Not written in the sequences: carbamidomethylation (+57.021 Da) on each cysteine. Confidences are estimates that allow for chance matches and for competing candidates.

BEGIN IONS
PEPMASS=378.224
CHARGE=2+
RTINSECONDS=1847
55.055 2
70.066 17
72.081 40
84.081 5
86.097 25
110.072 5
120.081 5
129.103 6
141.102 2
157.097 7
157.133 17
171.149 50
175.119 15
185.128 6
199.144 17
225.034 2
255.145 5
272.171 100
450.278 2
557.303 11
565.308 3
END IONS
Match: VVLGDPR (0.80) / VVIGDPR (0.10)
Leucine and isoleucine cannot be told apart here.
Observed mass: 754.433 Da
Fragment matches (first sequence): 70.066 Imm-P | 72.081 Imm-V | 86.097 Imm-L/I | 171.149 a2 | 175.119 y1 | 199.144 b2 | 255.145 y2-NH3 | 272.171 y2 | 557.303 y5

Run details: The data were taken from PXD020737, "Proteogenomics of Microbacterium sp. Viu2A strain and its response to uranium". Derived from Microbacterium sp. Experimental condition: strain: Viu2A. For digestion, trypsin was used. The instrument in this experiment was Q Exactive HF.